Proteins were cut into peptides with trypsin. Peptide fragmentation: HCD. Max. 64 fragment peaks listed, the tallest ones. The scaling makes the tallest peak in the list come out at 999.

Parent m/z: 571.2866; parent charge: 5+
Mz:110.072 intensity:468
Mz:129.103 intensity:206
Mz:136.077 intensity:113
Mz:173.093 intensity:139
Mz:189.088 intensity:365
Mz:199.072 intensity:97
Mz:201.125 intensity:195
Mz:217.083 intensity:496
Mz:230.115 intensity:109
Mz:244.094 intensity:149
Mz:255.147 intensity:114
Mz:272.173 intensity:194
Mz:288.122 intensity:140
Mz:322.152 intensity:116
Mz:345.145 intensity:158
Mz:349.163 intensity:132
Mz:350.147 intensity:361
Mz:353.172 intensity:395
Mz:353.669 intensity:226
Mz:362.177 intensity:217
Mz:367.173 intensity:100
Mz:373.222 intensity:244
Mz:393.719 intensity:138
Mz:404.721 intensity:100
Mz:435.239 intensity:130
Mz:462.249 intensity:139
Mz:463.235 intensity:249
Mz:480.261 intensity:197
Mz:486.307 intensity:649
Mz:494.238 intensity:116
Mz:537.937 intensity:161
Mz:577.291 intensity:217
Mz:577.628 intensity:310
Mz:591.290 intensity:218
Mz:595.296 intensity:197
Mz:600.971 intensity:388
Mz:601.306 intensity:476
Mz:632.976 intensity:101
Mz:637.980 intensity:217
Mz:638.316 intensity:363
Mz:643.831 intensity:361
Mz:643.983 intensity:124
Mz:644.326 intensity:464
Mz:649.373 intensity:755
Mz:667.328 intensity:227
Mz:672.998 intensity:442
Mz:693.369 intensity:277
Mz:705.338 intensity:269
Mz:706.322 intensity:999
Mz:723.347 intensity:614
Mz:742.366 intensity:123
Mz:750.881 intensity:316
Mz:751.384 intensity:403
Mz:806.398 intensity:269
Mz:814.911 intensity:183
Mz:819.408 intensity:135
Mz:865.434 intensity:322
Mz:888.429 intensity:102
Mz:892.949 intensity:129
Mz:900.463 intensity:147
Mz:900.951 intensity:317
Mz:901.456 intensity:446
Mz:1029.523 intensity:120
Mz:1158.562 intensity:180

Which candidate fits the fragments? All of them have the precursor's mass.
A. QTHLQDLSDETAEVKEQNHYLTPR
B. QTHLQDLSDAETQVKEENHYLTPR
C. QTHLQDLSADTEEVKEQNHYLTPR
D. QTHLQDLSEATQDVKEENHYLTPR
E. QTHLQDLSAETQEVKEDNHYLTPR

Answer: D
Ion matches (b and y): 14 for A, 17 for B, 14 for C, 22 for D and 17 for E.

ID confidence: 0.99
Peak identities: 706.322 [b6-NH3] | 649.373 [y5] | 486.307 [y4] | 723.347 [b6] | 217.083 [int SE] | 601.306 [y15(3+)+i] | 110.072 [H immonium] | 901.456 [y15(2+)+i] | 672.998 [y17(3+)] | 751.384 [y12(2+)+i] | 353.172 [b6-H2O(2+)] | 600.971 [y15(3+)] | 189.088 [int SE-CO] | 350.147 [b3-NH3] | 643.831 [y10(2+)] | 865.434 [y14(2+)] | 900.951 [y15(2+)] | 750.881 [y12(2+)] | 577.628 [y14(3+)+i] | 693.369 [y11(2+)] | 806.398 [y13-NH3(2+)] | 705.338 [b6-H2O] | 463.235 [b4-NH3] | 373.222 [y3] | 591.290 [b5-NH3] | 577.291 [y14(3+)] | 362.177 [b6(2+)] | 480.261 [b4] | 201.125 [int LS] | 272.173 [y2] | 814.911 [y13(2+)] | 1158.562 [y9] | 345.145 [int TQD] | 244.094 [int QD] | 288.122 [int SEA] | 173.093 [int AT] | 462.249 [b4-H2O] | 393.719 [y6(2+)] | 819.408 [b7-NH3] | 349.163 [b3-H2O] | 643.983 [y16(3+)] | 742.366 [y12-NH3(2+)] | 1029.523 [y8] | 494.238 [int HLQD] | 255.147 [y2-NH3] | 136.077 [Y immonium] | 230.115 [b2] | 367.173 [b3] | 199.072 [int SE-H2O]